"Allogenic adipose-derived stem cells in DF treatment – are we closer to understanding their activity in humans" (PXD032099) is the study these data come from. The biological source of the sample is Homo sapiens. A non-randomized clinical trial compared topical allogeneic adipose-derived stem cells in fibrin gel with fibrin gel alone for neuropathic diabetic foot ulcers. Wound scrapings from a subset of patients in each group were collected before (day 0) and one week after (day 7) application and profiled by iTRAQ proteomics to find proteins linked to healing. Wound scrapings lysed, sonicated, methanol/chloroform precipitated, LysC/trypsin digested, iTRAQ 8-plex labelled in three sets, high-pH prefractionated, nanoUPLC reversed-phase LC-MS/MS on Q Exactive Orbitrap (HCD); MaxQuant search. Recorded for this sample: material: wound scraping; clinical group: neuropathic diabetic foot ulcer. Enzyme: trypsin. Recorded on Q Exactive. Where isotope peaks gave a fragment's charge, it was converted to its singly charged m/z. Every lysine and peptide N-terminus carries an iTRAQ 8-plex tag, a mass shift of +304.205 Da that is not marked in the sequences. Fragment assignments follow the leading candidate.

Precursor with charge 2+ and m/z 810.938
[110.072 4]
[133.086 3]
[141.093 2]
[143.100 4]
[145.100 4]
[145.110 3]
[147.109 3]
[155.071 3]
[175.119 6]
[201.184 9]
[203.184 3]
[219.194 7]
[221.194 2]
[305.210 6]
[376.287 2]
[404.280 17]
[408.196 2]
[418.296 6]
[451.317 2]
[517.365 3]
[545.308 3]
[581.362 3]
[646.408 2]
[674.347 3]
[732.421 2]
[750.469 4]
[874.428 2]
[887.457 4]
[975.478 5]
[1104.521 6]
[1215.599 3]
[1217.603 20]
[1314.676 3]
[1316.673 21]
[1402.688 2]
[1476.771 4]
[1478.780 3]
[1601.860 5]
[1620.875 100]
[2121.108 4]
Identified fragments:
y1 175.119
intact tag 305.210
a1 376.287
b1 404.280
b2 517.365
y4 545.308
b3 646.408
y5 674.347
y7 874.428
y8 975.478
y9 1104.521
y10 1217.603
precursor 1620.875
Best candidate: VLETAEEIQER, confident
Theoretical neutral mass: 1619.8673 Da | Bonds covered: 7 of 10 | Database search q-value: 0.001 | From protein: Spectrin alpha chain, erythrocytic 1 (SPTA1, P02549) | Residues: 17-27